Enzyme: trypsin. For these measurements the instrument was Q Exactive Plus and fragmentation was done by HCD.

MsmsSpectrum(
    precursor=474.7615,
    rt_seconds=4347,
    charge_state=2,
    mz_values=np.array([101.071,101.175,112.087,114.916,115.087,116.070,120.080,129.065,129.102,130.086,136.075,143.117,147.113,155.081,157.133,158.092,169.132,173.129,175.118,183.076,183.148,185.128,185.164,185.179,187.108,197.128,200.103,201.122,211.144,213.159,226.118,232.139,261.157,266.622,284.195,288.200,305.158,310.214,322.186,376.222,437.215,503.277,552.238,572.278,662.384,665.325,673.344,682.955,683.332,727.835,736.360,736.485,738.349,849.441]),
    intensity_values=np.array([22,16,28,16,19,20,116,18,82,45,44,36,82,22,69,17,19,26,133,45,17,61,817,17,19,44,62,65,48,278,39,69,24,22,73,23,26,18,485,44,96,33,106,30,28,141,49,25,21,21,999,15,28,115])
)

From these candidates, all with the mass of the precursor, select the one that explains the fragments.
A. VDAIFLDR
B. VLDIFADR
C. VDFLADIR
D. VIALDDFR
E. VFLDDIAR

D, i.e. VIALDDFR. How many b and y ions match? 2 for A, 4 for B, 3 for C, 9 for D and 2 for E.

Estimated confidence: 0.99
Fragment assignments: 175.118 -> y1 | 322.186 -> y2 | 437.215 -> y3 | 552.238 -> y4 | 665.325 -> y5 | 736.360 -> y6 | 849.441 -> y7 | 213.159 -> b2 | 284.195 -> b3 | 158.092 -> y1-NH3 | 305.158 -> y2-NH3 | 185.164 -> a2 | 157.133 -> IA-CO internal | 185.128 -> IA internal | 112.087 -> immonium R-NH3 | 120.080 -> immonium F